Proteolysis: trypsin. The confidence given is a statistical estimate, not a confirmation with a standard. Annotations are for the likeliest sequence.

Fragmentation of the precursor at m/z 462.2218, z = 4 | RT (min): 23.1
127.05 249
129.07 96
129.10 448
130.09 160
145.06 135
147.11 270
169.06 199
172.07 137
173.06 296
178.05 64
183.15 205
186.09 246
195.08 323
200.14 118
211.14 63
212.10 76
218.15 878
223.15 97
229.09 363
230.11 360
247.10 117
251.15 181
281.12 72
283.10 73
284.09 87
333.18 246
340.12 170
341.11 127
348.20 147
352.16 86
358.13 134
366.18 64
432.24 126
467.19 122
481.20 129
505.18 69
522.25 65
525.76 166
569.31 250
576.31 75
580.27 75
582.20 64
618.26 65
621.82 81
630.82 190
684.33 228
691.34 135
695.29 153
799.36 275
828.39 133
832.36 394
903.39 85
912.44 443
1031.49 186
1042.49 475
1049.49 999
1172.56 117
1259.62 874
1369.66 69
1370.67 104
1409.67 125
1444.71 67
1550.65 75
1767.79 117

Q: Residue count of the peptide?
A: The peptide is 17 residues long.

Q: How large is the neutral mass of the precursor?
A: 1844.858 Da, from (m/z − 1.00728) × 4.

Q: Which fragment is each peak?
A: y1 +K (147.11), y2 +A (218.15), y3 +D (333.18), y4 +V (432.24), y5 +H (569.31), y6 +D (684.33), y7 +D (799.36), y8 +L (912.44), y9 +H (1049.49), y11 +PL (1259.62), y13 +GQ (1444.71), b2 +TQ (230.11), y1-H2O (129.10), y1-NH3 (130.09), y2-H2O (200.14), y9-H2O (1031.49), y11-NH3++ (621.82), y12-H2O (1369.66), y12-NH3 (1370.67), b2-H2O (212.10), internal-GD-CO (145.06), internal-GD (173.06), internal-PL-CO (183.15), internal-QG (186.09), internal-PL (211.14), internal-LH-CO (223.15), internal-LH (251.15), internal-PLH (348.20), internal-DHV (352.16), internal-QGDG (358.13), internal-HLD (366.18), internal-DDHV (467.19), internal-HLDD (481.20), internal-PLHLD (576.31), internal-PLHLDD (691.34)

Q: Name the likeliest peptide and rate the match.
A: TQGDGQPLHLDDHVDAK
Match confidence: almost certain, 99%

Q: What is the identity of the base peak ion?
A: The ion y9 gives the peak at m/z 1049.49; it corresponds to the last 9 residues (HLDDHVDAK), charge 1+.

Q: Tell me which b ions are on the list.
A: b2.